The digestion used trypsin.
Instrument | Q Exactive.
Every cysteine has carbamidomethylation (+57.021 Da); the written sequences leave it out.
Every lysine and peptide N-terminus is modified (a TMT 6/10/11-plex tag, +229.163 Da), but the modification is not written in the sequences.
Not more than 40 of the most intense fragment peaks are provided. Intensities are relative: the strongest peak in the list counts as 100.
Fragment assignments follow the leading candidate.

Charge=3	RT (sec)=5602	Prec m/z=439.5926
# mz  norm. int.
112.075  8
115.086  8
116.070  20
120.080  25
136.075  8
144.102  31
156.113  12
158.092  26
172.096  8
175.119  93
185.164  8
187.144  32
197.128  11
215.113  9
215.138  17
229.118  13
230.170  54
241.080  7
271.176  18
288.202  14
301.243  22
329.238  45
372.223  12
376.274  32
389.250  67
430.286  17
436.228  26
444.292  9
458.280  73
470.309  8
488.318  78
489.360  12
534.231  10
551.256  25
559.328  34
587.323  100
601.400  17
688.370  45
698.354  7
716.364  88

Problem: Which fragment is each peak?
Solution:
m/z 175.119: y1
m/z 288.202: y2
m/z 389.250: y3
m/z 488.318: y4
m/z 601.400: y5
m/z 329.238: b1
m/z 458.280: b2
m/z 587.323: b3
m/z 716.364: b4
m/z 158.092: y1-NH3
m/z 271.176: y2-NH3
m/z 372.223: y3-NH3
m/z 470.309: y4-H2O
m/z 698.354: b4-H2O
m/z 301.243: a1
m/z 430.286: a2
m/z 559.328: a3
m/z 688.370: a4
m/z 187.144: internal TL-CO
m/z 197.128: internal TL-H2O
m/z 215.138: internal TL
m/z 230.170: cleaved tag

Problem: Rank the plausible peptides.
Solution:
1. VEEEIVTLR, very strong

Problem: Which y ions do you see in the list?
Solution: y1, y2, y3, y4 and y5.

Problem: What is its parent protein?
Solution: Tumor protein D54 (TPD52L2, O43399), residues 56 to 64.

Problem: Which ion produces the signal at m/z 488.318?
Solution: The peak at m/z 488.318 is the ion y4, which here means the last 4 residues (VTLR), charge 1+.